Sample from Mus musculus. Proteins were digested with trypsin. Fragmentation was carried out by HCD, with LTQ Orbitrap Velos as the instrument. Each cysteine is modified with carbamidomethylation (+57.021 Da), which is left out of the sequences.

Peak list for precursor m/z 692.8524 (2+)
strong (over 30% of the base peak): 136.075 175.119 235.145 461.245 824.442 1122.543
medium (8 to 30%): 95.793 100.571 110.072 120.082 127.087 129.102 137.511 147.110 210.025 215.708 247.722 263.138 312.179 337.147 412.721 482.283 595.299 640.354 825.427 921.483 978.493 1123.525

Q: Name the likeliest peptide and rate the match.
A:
1. YVGSGPPSGTGLHR (very high)

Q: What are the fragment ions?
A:
  110.072 Imm-H
  136.075 Imm-Y
  175.119 y1
  235.145 a2
  263.138 b2
  312.179 y2
  412.721 y8(2+)
  461.245 y9(2+)
  482.283 y4
  640.354 y6
  824.442 y8
  921.483 y9
  978.493 y10
  1122.543 y12

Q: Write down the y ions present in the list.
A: y1, y2, y4, y6, y8, y9, y10 and y12.

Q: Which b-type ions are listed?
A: b2.

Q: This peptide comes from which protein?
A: Phosphatidylethanolamine-binding protein 1 (Pebp1, P70296), residues 106 to 119.